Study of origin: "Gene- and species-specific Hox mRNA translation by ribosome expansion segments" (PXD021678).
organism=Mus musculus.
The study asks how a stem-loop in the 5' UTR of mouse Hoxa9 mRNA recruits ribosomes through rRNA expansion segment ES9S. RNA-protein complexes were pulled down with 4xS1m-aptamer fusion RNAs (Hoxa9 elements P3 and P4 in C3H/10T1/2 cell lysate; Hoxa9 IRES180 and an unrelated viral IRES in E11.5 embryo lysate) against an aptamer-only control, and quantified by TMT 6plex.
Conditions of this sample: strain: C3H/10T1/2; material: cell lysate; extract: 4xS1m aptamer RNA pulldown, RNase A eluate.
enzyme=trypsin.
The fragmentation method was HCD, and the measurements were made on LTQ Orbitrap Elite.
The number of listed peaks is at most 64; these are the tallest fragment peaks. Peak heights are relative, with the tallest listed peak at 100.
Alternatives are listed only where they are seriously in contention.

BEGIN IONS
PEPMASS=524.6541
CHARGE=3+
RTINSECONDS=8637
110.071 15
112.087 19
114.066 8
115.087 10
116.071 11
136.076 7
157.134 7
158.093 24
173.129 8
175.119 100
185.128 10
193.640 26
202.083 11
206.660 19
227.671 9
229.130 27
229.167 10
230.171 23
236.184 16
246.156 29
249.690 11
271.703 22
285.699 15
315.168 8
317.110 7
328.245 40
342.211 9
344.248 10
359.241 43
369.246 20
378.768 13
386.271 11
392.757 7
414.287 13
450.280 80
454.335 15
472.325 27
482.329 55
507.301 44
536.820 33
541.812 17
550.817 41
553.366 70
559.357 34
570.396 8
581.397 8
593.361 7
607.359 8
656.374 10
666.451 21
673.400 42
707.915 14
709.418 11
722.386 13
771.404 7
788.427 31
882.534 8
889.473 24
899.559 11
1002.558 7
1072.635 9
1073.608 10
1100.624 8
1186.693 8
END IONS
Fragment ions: imm. R-17 (112.087), int IA-28 (157.134), y1-17 (158.093), y1 (175.119), int IA (185.128), b1^2+ (193.640), int NS (202.083), y2-17 (229.130), cleaved tag (230.171), y2 (246.156), b3^2+ (285.699), int NSL (315.168), int DNS (317.110), y3-17 (342.211), y3 (359.241), b1 (386.271), b6^2+ (450.280), y4 (472.325), b2-17 (482.329), b7^2+ (507.301), b8-18^2+ (541.812), b8^2+ (550.817), b3-17 (553.366), y5 (559.357), b3 (570.396), b9^2+ (607.359), y6-17 (656.374), b4-17 (666.451), y6 (673.400), y7-17 (771.404), y7 (788.427), b6-17 (882.534), y8 (889.473), b6 (899.559), y9 (1002.558), a8 (1072.635), b8 (1100.624)
Rank 1: (tmt)-RIALTDNSLIAR, almost certain
Mods: a TMT 6/10/11-plex tag on the N-terminus
Formula: C65[13C]4H123N20[15N]O20
Backbone bonds with an ion: 10 of 11
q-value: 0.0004
Protein match: Large ribosomal subunit protein uL30 (Rpl7, P14148)
Position in protein: 188-199
Protein's organism: Mus musculus